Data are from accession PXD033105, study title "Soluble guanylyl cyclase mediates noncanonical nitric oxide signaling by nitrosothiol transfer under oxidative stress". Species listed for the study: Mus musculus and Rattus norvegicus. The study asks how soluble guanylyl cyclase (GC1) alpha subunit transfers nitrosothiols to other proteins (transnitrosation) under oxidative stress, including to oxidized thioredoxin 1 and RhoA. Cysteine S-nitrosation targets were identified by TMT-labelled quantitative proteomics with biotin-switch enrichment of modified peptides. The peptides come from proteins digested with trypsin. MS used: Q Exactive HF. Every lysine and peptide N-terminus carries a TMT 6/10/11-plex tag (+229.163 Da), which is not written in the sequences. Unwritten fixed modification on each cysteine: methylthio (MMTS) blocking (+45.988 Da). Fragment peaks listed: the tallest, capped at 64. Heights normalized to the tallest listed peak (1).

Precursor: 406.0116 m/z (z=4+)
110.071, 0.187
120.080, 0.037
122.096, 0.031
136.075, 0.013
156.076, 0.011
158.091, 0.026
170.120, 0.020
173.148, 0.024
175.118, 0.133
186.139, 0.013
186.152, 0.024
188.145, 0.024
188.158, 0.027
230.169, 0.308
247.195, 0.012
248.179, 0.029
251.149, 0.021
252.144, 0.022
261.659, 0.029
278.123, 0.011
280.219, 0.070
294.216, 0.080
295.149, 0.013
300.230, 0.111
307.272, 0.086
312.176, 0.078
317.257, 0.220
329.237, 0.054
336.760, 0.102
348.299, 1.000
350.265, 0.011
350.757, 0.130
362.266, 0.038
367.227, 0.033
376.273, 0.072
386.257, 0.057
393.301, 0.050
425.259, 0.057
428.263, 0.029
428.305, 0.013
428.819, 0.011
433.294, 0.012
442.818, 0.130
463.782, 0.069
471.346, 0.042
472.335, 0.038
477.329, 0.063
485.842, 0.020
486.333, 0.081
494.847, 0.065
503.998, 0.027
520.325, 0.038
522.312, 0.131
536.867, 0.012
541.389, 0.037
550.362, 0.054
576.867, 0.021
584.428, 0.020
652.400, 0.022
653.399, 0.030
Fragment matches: 175.118 = y1+ +R; 312.176 = y2+ +H; 425.259 = y3+ +L; 522.312 = y4+ +P; 261.659 = y4++; 294.216 = b1++ +K; 350.757 = b2++ +L; 442.818 = b4++ +LA; 486.333 = b5++ +S; 550.362 = b6++ +Q; 158.091 = y1-NH3+; 295.149 = y2-NH3+; 477.329 = b5-H2O++; 110.071 = Imm-H; 230.169 = tag ion
Match: KLLASQPLHR, probability 99%
Formula: C68[13C]8H131N19[15N]2O17 | Theoretical neutral mass: 1620.0241 Da | Error: -4.2 ppm | Share of listed intensity explained: 35% | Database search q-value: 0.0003 | Precursor neutral mass: 1620.017 Da